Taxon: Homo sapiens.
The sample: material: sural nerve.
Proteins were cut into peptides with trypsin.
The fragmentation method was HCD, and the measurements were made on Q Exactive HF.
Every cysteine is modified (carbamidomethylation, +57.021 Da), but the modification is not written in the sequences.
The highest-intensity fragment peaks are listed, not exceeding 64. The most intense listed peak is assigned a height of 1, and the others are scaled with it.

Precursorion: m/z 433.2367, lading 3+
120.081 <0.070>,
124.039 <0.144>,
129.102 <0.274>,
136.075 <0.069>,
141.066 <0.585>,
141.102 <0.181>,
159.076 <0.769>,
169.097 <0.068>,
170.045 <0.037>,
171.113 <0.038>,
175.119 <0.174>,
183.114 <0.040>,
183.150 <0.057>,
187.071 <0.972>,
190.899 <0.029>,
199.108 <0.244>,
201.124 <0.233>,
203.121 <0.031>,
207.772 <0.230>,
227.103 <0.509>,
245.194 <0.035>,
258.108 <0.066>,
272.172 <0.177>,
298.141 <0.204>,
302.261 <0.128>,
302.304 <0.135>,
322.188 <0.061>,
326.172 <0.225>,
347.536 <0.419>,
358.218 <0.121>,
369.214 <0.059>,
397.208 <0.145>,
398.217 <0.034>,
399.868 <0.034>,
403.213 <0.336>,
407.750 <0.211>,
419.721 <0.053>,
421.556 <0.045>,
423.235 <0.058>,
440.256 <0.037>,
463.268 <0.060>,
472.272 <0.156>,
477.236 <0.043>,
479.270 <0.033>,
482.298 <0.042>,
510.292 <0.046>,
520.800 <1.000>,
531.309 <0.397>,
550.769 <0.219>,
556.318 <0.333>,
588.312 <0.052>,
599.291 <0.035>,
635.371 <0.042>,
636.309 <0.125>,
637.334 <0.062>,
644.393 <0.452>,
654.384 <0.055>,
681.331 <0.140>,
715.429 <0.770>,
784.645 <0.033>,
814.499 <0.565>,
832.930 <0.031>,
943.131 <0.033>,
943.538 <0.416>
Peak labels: y1 = 175.12, y2 = 272.17, y3 = 403.21, y4 = 531.31, y5 = 644.39, y6 = 715.43, y6(2+) = 358.22, y7 = 814.50, y7(2+) = 407.75, y8 = 943.54, y8(2+) = 472.27, y9(2+) = 520.80, y9(3+) = 347.54, y10(2+) = 556.32, b2 = 187.07, b3 = 258.11, y8-H2O(2+) = 463.27, a2 = 159.08, internal AP-CO = 141.10, internal AP = 169.10, internal VA = 171.11, internal PE-CO = 199.11, internal PE = 227.10, internal EAP = 298.14, internal PEV = 326.17, internal APEV = 397.21, internal PEVAL = 510.29
Peptide: GEAPEVALKMPR - 99%
PTMs: none | Calculated monoisotopic mass: 1296.6860 Da | Bonds covered: 10 of 11 | Precursor neutral mass: 1296.688 Da | Stretches of unproven order: G1-E2